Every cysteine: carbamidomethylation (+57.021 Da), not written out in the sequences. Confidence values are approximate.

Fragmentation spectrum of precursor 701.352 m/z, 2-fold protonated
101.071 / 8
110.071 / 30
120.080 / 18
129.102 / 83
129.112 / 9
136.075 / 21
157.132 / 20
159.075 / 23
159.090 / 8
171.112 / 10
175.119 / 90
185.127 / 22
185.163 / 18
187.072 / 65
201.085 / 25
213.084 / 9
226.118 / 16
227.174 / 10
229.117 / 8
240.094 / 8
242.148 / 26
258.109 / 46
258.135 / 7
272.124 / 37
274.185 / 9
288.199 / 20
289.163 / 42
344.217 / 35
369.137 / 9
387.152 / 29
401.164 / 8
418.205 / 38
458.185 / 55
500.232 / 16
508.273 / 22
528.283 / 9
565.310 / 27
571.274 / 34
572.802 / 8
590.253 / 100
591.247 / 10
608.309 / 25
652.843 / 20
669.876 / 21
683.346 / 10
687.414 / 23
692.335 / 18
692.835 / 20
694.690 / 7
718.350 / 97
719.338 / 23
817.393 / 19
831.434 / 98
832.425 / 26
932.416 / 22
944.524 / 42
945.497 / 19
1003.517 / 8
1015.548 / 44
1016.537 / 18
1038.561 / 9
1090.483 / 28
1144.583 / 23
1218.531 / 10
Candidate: DAAEALLKGDENR (very high, 99%)
Mods: none
Calculated mass: 1400.6896 Da
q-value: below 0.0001
Protein match: Pyruvate dehydrogenase (FRAAL1802, Q0RPS6)
Protein's organism: Frankia alni
Measured neutral mass: 1400.689 Da
Order not fixed by the main ion series: D1-A2, G9-D10
Annotated peaks: 175.119 -> y1; 289.163 -> y2; 418.205 -> y3; 590.253 -> y5; 718.350 -> y6; 831.434 -> y7; 944.524 -> y8; 1015.548 -> y9; 572.802 -> y10^2+; 187.072 -> b2; 258.109 -> b3; 387.152 -> b4; 458.185 -> b5; 571.274 -> b6; 369.137 -> b4-H2O; 159.075 -> a2; 692.835 -> precursor-NH3^2+; 157.132 -> internal AL-CO; 185.127 -> internal AL; 201.085 -> internal AE; 227.174 -> internal LL; 272.124 -> internal AAE; 129.112 -> Imm-R

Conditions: The sample originates from Frankia alni ACN14a. Recorded for this sample: strain: ACN14a. The protease here was trypsin. Tandem mass spectra were obtained on Q Exactive.